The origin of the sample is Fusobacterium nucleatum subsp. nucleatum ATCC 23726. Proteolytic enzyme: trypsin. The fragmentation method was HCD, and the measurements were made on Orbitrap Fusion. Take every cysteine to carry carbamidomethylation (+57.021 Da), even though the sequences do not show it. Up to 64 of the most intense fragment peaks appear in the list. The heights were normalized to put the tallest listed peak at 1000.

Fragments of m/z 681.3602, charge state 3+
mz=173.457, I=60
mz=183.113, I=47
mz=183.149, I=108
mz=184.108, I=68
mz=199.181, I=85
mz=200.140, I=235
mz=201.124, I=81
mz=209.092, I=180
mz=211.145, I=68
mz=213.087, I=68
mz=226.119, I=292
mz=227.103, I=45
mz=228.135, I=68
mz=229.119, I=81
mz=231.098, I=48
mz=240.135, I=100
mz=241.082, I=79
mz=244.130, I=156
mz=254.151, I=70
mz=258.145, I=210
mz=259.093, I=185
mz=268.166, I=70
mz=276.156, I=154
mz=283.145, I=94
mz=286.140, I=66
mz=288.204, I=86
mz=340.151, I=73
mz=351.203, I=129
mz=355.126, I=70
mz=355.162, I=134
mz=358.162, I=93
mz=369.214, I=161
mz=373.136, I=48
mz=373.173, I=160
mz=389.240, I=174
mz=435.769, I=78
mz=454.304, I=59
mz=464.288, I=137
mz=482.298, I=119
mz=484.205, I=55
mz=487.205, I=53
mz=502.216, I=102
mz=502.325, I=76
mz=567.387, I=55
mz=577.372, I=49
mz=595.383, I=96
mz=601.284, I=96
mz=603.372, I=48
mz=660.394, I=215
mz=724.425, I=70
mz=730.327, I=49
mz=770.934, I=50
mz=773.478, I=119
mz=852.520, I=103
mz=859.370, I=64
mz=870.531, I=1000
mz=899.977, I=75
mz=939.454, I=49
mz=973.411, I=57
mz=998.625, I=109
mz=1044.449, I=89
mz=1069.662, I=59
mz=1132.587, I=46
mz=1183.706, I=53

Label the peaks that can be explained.
m/z 276.16: y2 +EK
m/z 389.24: y3 +L
m/z 502.33: y4 +I
m/z 603.37: y5 +T
m/z 660.39: y6 +G
m/z 773.48: y7 +L
m/z 870.53: y8 +P
m/z 435.77: y8^2
m/z 998.63: y9 +K
m/z 1069.66: y10 +A
m/z 1183.71: y11 +N
m/z 770.93: y14^2 +VEE
m/z 899.98: y16^2 +EE
m/z 244.13: b2 +DK
m/z 373.17: b3 +E
m/z 502.22: b4 +E
m/z 601.28: b5 +V
m/z 730.33: b6 +E
m/z 859.37: b7 +E
m/z 973.41: b8 +N
m/z 487.21: b8^2
m/z 1044.45: b9 +A
m/z 258.15: y2-H2O
m/z 852.52: y8-H2O
m/z 226.12: b2-H2O
m/z 227.10: b2-NH3
m/z 355.16: b3-H2O
m/z 484.21: b4-H2O
m/z 183.15: PL-CO internal
m/z 200.14: AK internal
m/z 201.12: EV-CO internal
m/z 211.15: PL internal
m/z 229.12: EV internal
m/z 231.10: EE-CO internal
m/z 241.08: EE-H2O internal
m/z 259.09: EE internal
m/z 268.17: PLG internal
m/z 340.15: EEV-H2O internal
m/z 355.13: EEN-H2O internal
m/z 358.16: EEV internal
m/z 369.21: PLGT internal
m/z 373.14: EEN internal
m/z 482.30: PLGTI internal
m/z 595.38: PLGTIL internal

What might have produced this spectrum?
DKEEVEENAKPLGTILEK 99%

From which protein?
HicB family protein (HMPREF0397_0611, D5RBM6), residues 267 to 284.

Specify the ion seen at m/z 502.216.
The peak at m/z 502.216 is the ion b4, which here means the first 4 residues (DKEE), charge 1+.